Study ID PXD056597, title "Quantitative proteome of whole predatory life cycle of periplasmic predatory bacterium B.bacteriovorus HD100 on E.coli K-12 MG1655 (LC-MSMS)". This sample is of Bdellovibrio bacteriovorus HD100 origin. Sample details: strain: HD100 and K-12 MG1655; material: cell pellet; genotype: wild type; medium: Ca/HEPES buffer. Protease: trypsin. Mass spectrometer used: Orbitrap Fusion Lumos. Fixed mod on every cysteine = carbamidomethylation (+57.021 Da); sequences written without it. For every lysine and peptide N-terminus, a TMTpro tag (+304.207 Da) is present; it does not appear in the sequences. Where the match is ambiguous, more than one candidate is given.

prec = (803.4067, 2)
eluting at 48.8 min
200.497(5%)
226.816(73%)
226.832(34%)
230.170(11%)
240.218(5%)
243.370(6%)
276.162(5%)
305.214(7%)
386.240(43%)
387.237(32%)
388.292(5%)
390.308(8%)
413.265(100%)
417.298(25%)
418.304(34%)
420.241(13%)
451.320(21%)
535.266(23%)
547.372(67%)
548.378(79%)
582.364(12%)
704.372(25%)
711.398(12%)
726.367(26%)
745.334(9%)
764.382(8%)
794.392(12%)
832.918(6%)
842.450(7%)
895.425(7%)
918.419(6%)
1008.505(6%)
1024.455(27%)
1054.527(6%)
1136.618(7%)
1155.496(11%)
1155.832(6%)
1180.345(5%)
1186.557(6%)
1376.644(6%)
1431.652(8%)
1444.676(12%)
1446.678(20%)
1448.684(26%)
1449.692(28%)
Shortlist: {"DDQTMEMK": "confident"}
Formula: C54[13C]14H114N12[15N]4O23S2
Calculated monoisotopic mass: 1604.8035 Da
Matched intensity: 19%
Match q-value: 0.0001
Peak annotations:
451.32: y1
582.36: y2
711.40: y3
842.45: y4
1186.56: y7
420.24: b1
535.27: b2
764.38: b4
895.43: b5
1024.46: b6
1155.50: b7
1054.53: y6-NH3
794.39: p-H2O^2
305.21: intact tag